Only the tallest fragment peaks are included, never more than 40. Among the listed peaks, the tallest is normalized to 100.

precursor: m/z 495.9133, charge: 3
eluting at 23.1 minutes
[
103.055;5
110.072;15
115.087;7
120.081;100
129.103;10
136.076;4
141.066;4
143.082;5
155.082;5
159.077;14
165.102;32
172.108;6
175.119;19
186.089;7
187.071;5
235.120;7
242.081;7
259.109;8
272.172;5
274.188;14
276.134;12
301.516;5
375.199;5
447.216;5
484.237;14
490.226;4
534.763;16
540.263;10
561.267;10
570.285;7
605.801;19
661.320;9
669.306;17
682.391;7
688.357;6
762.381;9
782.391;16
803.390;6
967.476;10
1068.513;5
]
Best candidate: FQAATGQLENH[Carbamidomethyl]GR (0.70)
Observed mass: 1484.718 Da
Ion assignments:
immonium H 110.072
internal AA-CO 115.087
immonium F 120.081
internal TG-H2O 141.066
internal AA 143.082
internal TG 159.077
y1 175.119
internal GQ 186.089
b2-NH3 259.109
b2 276.134
y7-NH3++ 447.216
y8++ 484.237
y9++ 534.763
y4 540.263
y10++ 570.285
y11++ 605.801
y12-NH3++ 661.320
y5 669.306
y6 782.391
y8 967.476
y9 1068.513

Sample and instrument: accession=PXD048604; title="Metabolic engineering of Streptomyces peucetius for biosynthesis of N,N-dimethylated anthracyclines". Source species: Streptomyces peucetius subsp. caesius. The protease used was trypsin. The fragmentation method was HCD, and the measurements were made on Q Exactive HF.